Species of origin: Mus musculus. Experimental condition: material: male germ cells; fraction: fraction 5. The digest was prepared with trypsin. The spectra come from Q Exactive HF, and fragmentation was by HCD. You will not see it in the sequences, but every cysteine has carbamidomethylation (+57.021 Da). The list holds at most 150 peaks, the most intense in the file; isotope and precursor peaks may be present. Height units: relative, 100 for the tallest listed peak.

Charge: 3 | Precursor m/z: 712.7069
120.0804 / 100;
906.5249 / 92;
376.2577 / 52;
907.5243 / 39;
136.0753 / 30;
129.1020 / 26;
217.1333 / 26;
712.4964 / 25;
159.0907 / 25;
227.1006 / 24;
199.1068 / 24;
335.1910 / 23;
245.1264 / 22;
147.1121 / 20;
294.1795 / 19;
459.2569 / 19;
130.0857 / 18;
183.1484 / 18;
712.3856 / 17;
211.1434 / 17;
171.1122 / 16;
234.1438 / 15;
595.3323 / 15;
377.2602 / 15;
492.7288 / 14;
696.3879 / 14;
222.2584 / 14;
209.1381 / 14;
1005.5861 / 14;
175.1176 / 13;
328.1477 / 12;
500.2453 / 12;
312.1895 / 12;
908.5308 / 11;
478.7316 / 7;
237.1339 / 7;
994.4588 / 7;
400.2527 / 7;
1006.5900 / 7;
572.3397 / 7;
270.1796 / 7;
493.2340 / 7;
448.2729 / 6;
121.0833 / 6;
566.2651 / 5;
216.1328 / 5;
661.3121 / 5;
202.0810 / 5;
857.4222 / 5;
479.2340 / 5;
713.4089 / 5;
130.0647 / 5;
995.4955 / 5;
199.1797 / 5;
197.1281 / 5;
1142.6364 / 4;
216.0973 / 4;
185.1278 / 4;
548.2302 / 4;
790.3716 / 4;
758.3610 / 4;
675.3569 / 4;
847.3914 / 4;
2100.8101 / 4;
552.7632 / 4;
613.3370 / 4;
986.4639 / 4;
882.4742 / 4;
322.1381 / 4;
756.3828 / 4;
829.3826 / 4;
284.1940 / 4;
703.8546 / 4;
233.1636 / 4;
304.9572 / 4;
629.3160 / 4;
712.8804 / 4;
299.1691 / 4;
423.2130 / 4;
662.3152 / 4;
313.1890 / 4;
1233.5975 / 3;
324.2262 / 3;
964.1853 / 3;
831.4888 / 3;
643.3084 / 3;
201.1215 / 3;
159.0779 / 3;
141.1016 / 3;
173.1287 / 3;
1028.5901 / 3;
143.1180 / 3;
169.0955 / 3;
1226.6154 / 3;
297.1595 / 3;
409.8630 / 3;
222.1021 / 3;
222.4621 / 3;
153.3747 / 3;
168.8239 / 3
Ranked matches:
  FPETGYLWHVPLTFITSK, probability 99%
Formula: C105H150N22O26 | Calculated monoisotopic mass: 2135.1092 Da | Precursor mass error: -4.8 ppm | Share of listed intensity explained: 66% | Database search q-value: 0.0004 | From protein: Endoplasmic reticulum aminopeptidase 1 (Erap1, Q9EQH2) | Protein's organism: Mus musculus | Observed mass: 2135.099 Da
Fragment assignments: 147.11: y1 +K, 234.14: y2 +S, 335.19: y3 +T, 448.27: y4 +I, 595.33: y5 +F, 696.39: y6 +T, 906.52: y8 +PL, 1005.59: y9 +V, 1142.64: y10 +H, 245.13: b2 +FP, 994.46: b8, 566.27: b9^2 +H, 995.50: b17^2, 129.10: y1-H2O, 130.09: y1-NH3, 216.13: y2-H2O, 790.37: b7-H2O, 217.13: a2, 183.15: internal PL-CO, 197.13: internal VP, 199.11: internal PE-CO, 209.14: internal HV-CO, 211.14: internal PL, 227.10: internal PE, 237.13: internal HV, 294.18: internal PLT-H2O, 312.19: internal PLT, 322.14: internal TGY, 328.15: internal PET, 423.21: internal WHV, 459.26: internal PLTF, 548.23: internal PETGY, 572.34: internal PLTFI, 661.31: internal PETGYL, 120.08: F immonium, 136.08: Y immonium, 159.09: W immonium, 121.08: F immonium isotope, 662.32: internal PETGYL isotope, 907.52: y8 isotope, 908.53: y8 2nd isotope, 1006.59: y9 isotope